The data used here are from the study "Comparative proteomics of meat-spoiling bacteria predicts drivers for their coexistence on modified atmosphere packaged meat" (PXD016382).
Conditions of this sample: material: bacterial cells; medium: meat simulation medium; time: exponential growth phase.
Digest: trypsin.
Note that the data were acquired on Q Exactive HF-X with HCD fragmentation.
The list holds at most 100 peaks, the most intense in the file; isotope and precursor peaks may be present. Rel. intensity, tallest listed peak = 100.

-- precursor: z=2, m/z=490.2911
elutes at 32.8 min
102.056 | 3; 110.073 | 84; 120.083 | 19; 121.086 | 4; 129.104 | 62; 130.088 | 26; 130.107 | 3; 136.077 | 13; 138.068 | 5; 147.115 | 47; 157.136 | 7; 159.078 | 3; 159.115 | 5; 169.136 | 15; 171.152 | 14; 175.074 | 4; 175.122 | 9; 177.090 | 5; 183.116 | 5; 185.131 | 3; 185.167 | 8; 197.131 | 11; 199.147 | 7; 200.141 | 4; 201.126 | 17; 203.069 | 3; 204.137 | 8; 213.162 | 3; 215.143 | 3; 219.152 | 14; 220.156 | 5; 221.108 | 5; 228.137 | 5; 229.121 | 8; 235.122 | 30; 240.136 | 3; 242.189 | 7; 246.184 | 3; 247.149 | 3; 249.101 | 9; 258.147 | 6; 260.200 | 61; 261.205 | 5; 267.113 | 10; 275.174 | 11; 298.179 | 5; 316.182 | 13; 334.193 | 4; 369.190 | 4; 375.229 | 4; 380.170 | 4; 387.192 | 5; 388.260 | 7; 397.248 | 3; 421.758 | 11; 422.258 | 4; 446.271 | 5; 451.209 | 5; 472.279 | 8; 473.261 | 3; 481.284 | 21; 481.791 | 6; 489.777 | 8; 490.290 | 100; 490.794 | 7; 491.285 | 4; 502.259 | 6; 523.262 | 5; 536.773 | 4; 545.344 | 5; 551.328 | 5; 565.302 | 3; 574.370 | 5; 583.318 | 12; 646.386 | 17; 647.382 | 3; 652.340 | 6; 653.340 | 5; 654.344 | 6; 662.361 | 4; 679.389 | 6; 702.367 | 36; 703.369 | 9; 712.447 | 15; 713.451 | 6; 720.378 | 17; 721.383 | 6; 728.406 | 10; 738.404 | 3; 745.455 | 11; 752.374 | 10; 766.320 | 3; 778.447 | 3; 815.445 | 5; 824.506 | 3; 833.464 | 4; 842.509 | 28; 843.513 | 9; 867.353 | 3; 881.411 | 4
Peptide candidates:
  HPVTVADLK [confident]
Mods: none; Calculated monoisotopic mass: 978.5498 Da; Explained intensity: 66%; Bonds covered: 7 of 8; Protein: Formate--tetrahydrofolate ligase (fhs, A0AAW8RBG7); Neutral mass: 978.568 Da; Stretches of unproven order: T4-V5
Ion assignments: 110.073 = imm(H); 129.104 = y1-H2O; 130.088 = y1-NH3; 130.107 = y1-H2O M+1; 147.115 = y1; 169.136 = internal PV-CO; 183.116 = internal VT-H2O; 197.131 = internal PV; 201.126 = internal VT; 229.121 = internal DL; 235.122 = b2; 242.189 = y2-H2O; 260.200 = y2; 261.205 = y2 M+1; 298.179 = internal PVT; 316.182 = b3-H2O; 334.193 = b3; 375.229 = y3; 387.192 = internal TVAD; 397.248 = internal PVTV; 421.758 = y8²⁺; 422.258 = y8²⁺ M+1; 446.271 = y4; 481.284 = parent-H2O²⁺; 490.290 = parent²⁺; 490.794 = parent²⁺ M+1; 583.318 = internal PVTVAD; 646.386 = y6; 702.367 = b7-H2O; 703.369 = b7-H2O M+1; 720.378 = b7; 721.383 = b7 M+1; 745.455 = y7; 815.445 = b8-H2O; 824.506 = y8-H2O; 833.464 = b8; 842.509 = y8; 843.513 = y8 M+1